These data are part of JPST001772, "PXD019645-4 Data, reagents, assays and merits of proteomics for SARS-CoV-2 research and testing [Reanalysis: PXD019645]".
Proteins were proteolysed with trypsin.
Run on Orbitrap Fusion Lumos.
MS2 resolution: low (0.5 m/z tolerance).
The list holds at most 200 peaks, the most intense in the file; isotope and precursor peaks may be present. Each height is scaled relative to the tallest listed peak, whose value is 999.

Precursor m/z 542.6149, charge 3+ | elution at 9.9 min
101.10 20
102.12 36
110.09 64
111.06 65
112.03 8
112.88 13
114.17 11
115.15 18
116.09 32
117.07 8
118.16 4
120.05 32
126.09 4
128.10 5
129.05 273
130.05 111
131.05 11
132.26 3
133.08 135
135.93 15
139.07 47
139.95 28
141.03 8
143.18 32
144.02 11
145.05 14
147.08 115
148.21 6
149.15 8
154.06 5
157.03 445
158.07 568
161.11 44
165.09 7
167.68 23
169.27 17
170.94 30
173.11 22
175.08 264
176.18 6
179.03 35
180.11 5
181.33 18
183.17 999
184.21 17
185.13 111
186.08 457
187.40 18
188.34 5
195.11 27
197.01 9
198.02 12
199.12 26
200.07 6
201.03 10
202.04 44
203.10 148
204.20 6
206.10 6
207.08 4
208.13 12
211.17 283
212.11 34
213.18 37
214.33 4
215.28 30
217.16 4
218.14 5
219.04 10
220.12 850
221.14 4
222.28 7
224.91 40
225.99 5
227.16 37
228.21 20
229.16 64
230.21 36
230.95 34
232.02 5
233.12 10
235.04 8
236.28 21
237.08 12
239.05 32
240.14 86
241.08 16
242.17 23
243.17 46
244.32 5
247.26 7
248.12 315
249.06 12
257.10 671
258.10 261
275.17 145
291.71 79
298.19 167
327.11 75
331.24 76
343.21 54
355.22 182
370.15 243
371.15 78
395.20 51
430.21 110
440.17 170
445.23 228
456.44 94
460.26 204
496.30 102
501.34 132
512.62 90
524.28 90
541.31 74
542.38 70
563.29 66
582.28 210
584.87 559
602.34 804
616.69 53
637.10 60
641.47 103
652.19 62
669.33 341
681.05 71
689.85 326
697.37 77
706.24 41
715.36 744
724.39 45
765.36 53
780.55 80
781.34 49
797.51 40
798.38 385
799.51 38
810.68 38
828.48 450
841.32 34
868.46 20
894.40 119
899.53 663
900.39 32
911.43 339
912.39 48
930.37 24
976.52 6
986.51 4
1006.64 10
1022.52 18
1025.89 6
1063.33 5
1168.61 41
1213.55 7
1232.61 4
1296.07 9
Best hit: C[Carbamidomethyl]SPISGLLESHGIQK, 99%
Modified residues: carbamidomethylation on C1
Elemental formula: C69H116N20O23S
Monoisotopic mass: 1624.8243 Da
Error: -0.9 ppm
Order not fixed by the main ion series: C1-S2, S5-G6, G12-I13
Peak labels: 110.09 is immonium H, 129.05 is y1-H2O, 133.08 is a1, 147.08 is y1, 220.12 is a2, 248.12 is b2, 257.10 is y2-H2O, 275.17 is y2, 291.71 is y5++, 327.11 is b3-H2O, 370.15 is y3-H2O, 371.15 is y3-H2O 13C, 430.21 is a4, 440.17 is b4-H2O, 445.23 is y4, 456.44 is y8++, 460.26 is y13+++, 512.62 is y9++, 582.28 is y5, 584.87 is y11++, 602.34 is b6, 641.47 is y12++, 669.33 is y6, 689.85 is y13++, 715.36 is b7, 798.38 is y7, 799.51 is y7 13C, 828.48 is b8, 894.40 is y8-NH3, 911.43 is y8, 912.39 is y8 13C, 1168.61 is y11